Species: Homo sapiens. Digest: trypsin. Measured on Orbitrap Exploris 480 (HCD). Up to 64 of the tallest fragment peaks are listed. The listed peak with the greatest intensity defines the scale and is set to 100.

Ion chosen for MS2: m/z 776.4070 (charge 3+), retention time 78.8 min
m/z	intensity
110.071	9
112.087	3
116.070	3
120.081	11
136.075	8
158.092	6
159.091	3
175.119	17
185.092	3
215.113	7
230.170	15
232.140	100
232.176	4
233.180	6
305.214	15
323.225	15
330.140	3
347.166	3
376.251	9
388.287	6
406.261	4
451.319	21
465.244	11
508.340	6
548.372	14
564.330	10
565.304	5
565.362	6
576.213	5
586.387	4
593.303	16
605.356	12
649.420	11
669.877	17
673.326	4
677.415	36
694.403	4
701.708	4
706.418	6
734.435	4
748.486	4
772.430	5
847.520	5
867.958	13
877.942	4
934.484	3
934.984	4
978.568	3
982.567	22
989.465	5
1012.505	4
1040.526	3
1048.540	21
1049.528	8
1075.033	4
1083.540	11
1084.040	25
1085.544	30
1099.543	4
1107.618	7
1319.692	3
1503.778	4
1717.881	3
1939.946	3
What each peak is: 175.12 is y1, 232.14 is y2, 347.17 is y3, 772.43 is y7, 982.57 is y9, 605.36 is y11²⁺, 669.88 is y12²⁺, 867.96 is y16²⁺, 465.24 is b1, 593.30 is b2, 989.47 is b6, 673.33 is b9²⁺, 877.94 is b13²⁺, 934.48 is b14²⁺, 1048.54 is b16²⁺, 158.09 is y1-NH3, 215.11 is y2-NH3, 330.14 is y3-NH3, 1717.88 is y16-NH3, 565.30 is a2, 185.09 is internal-PS, 112.09 is imm R-NH3, 305.21 is intact tag, 934.98 is b14²⁺ 13C
Best hit: (tmtpro)-C(cam)QPSPDEARPLQALLDGR (near certain)
Modified residues: a TMTpro tag on the N-terminus and carbamidomethylation on C1
Elemental formula: C92[13C]7H164N28[15N]2O32S
Calculated monoisotopic mass: 2326.2024 Da
Mass error: -1.4 ppm
Matched intensity: 47%
Bond coverage: 11 of 17
Source protein: Insulin-like growth factor-binding protein 3 (IGFBP3, P17936)
Position in protein: 94-111
Observed mass: 2326.199 Da
Residues whose order the peaks leave open: P3-D6, A8-R9, P10-L11, Q12-A13